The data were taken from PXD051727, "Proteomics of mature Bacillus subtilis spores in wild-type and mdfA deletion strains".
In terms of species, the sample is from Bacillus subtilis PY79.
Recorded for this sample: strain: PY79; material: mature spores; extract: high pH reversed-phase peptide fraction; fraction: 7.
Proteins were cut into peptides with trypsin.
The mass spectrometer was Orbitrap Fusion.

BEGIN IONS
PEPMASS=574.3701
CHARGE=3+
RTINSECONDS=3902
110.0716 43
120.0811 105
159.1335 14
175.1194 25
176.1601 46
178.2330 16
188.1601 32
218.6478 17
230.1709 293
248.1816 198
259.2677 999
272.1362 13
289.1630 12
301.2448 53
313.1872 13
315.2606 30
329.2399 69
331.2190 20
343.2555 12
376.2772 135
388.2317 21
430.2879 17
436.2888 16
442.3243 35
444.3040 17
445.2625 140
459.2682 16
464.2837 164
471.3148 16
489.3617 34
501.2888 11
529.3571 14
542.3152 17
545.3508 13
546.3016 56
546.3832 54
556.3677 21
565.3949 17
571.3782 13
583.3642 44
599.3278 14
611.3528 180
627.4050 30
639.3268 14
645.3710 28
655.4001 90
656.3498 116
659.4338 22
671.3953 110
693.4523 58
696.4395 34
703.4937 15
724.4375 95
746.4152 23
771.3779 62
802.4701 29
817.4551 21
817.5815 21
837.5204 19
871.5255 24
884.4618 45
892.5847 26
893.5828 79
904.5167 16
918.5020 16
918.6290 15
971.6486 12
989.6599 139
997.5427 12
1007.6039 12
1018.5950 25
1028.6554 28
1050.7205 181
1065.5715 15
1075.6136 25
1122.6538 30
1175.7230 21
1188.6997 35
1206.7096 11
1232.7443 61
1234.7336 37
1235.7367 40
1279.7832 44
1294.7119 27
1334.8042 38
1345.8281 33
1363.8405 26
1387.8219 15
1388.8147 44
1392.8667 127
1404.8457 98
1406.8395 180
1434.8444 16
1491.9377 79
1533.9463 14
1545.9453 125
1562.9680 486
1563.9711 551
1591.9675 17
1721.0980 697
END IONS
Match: [TMT6plex]-VLNDK[TMT6plex]FGIK[TMT6plex] 0.99
Modifications: a TMT 6/10/11-plex tag on the N-terminus, a TMT 6/10/11-plex tag on K5 and a TMT 6/10/11-plex tag on K9; Monoisotopic mass: 1720.0856 Da; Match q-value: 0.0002
Peak identities: 120.0811: F immonium, 230.1709: intact tag, 301.2448: a1, 329.2399: b1, 376.2772: y1, 442.3243: b2, 489.3617: y2, 529.3571: y3-NH3, 546.3832: y3, 556.3677: b3, 671.3953: b4, 693.4523: y4, 1028.6554: b5, 1050.7205: y5, 1175.7230: b6, 1232.7443: b7, 1279.7832: y7, 1345.8281: b8, 1392.8667: y8, 1721.0980: p